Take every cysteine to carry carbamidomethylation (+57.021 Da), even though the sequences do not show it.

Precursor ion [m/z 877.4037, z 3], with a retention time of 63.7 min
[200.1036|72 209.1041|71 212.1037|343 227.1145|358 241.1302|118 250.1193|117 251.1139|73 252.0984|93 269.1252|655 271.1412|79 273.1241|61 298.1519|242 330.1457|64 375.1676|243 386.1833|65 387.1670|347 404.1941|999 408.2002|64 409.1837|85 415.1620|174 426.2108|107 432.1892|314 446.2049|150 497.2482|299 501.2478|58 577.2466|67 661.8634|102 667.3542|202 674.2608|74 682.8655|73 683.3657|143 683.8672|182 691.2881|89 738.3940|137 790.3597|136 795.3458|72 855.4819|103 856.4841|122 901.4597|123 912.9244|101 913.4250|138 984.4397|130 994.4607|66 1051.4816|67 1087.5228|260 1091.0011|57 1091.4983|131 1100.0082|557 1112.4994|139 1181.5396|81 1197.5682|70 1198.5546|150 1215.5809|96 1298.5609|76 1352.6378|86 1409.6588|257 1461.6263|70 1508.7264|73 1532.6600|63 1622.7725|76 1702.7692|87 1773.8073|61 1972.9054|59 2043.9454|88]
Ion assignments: int. AQ at 200.1036, y2-H2O at 209.1041, int. PN at 212.1037, y2 at 227.1145, a3 at 241.1302, b3-H2O at 251.1139, b3-NH3 at 252.0984, b3 at 269.1252, int. NVG at 271.1412, y3 at 298.1519, int. PNY at 375.1676, a4 at 404.1941, y4-H2O at 408.2002, y4-NH3 at 409.1837, b4-NH3 at 415.1620, y4 at 426.2108, b4 at 432.1892, int. PNYA at 446.2049, y5 at 497.2482, int. PNYAM at 577.2466, y7 at 667.3542, int. PNYAMN at 691.2881, y8 at 738.3940, y9 at 901.4597, y18 2+ at 912.9244, y18 2+ isotope at 913.4250, y19 2+ at 994.4607, y20 2+ at 1051.4816, y11 at 1087.5228, y21-H2O 2+ at 1091.0011, y21-NH3 2+ at 1091.4983, y21 2+ at 1100.0082, y22 2+ at 1181.5396, y12-H2O at 1197.5682, y12-NH3 at 1198.5546, y12 at 1215.5809, y13 at 1352.6378, y14 at 1409.6588, y15 at 1508.7264, y16 at 1622.7725
Ranked matches: {"GPNYPNYAMNVGHQGEYAGIAQAAH": "99%"}
Formula: C115H164N34O36S; Calculated mass: 2629.1768 Da; Share of listed intensity explained: 75%; Termini: one end was not made by the enzyme; Order taken from the database: G1-N3, A8-M9, G15-E16, G19-I20, A24-H25

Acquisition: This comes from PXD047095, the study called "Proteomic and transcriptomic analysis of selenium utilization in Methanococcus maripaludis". Source species: Methanococcus maripaludis. Protein digestion was performed with trypsin. Acquisition: HCD on Q Exactive.